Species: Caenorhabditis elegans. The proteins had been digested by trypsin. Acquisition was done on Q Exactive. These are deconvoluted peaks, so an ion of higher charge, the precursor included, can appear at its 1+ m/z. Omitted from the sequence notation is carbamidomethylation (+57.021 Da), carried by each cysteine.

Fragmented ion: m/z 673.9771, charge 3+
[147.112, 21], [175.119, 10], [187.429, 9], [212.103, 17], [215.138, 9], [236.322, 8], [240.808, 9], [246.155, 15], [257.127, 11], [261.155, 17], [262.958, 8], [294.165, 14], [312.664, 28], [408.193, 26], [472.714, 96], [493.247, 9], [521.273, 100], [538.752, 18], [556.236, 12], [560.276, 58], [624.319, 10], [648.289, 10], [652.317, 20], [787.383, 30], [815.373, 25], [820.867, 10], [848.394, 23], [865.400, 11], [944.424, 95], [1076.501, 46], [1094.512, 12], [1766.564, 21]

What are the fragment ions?
147.112: y1 +K
261.155: y2 +N
521.273: y4 +PY
865.400: y7 +QTD
1076.501: y9 +PN
538.752: y9^2+
294.165: b2 +HR
652.317: b6
815.373: b7 +Y
408.193: b7^2+
944.424: b8 +E
472.714: b8^2+
848.394: y7-17
624.319: a6
787.383: a7
212.103: PN internal
556.236: PNQTD internal

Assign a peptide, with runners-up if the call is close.
* HRN[+0.9840]GSVYEPNQTDPYNK | 0.95

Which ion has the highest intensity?
For m/z 521.273, the assignment is y4: the last 4 residues (PYNK), charge 1+.

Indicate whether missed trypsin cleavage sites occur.
Missed cleavages: 1; C-terminal to R2.

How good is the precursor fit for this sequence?
The mass error is +0.6 ppm, as the calculated m/z is 673.9767.